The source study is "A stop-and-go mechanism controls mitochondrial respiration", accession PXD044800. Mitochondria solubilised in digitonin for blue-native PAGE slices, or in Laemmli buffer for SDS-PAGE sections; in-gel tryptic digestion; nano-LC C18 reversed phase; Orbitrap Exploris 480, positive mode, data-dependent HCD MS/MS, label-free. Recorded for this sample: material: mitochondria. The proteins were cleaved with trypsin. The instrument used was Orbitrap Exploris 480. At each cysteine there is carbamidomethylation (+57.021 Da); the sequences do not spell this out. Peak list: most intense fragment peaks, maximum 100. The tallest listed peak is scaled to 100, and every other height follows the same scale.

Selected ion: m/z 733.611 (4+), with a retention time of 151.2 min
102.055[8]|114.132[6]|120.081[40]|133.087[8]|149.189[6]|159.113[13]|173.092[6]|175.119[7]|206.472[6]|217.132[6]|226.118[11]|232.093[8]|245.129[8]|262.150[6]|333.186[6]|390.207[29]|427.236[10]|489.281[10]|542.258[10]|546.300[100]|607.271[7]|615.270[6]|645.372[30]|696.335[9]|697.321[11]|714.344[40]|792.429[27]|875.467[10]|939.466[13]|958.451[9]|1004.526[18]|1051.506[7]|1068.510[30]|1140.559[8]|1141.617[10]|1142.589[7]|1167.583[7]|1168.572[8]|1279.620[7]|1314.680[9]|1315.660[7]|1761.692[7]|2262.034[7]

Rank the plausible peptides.
ATAGEANVPFLSVSGSEFVEM(ox)FVGVGASR (prob. 0.99)

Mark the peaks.
y1+ (175.12) | y2+ (262.15) | y3+ (333.19) | y4+ (390.21) | y5+ (489.28) | y6+ (546.30) | y7+ (645.37) | y8+ (792.43) | y9+ (939.47) | y10+ (1068.51) | y11+ (1167.58) | b2+ (173.09) | b7+ (615.27) | b8+ (714.34) | b10+ (958.45) | y2-NH3+ (245.13) | y9-CH4SO+ (875.47) | y10-NH3+ (1051.51) | b3-H2O+ (226.12) | b8-H2O+ (696.34) | b8-NH3+ (697.32) | b12-H2O+ (1140.56) | internal SGS (232.09) | imm. E (102.06) | imm. F (120.08)

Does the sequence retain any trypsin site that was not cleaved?
None present.

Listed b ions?
b2, b7, b8 and b10.

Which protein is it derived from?
Mitochondrial inner membrane m-AAA protease component YTA10 (AFG3, P39925), residues 340 to 368.

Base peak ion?
m/z 546.300 represents y6+, namely the last 6 residues (GVGASR), charge 1+.